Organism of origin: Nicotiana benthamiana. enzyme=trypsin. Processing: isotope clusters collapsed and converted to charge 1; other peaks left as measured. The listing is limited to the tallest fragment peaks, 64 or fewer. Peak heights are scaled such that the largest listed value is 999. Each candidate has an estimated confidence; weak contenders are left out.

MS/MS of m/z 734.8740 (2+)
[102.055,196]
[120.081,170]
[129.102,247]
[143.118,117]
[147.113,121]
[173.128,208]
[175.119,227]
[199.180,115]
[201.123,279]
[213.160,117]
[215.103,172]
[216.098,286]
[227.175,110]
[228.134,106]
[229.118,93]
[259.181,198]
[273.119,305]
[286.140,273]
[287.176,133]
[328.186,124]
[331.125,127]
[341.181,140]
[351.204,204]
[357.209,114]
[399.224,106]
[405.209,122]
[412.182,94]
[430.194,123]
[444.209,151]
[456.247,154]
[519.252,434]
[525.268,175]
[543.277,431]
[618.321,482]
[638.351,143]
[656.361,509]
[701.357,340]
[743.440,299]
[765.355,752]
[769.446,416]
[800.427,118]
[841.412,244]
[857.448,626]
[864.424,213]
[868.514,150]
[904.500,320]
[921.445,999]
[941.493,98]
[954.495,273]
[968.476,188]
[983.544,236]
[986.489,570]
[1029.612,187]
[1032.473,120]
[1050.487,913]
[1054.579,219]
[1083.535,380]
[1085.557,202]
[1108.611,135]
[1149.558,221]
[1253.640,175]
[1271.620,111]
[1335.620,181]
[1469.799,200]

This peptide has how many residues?
Number of residues: 13.

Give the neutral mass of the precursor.
The calculation (m/z − 1.00728) × 2 returns 1467.733 Da.

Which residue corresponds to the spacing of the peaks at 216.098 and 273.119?
It works out to 57.021, which fits glycine (G) (residue mass 57.021).

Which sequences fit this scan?
1) TNGIEIEDFVFGK	probable

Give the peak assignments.
618.32 -> y11-H2O(2+); 1083.54 -> y9; 273.12 -> b3; 216.10 -> b2; 954.50 -> y8; 129.10 -> y1-H2O; 841.41 -> y7; 351.20 -> y3; 102.06 -> immonium E; 1253.64 -> y11; 120.08 -> immonium F; 147.11 -> y1

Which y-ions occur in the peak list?
y1, y3, y7, y8, y9 and y11.

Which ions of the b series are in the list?
b2 and b3.

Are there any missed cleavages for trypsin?
No, none.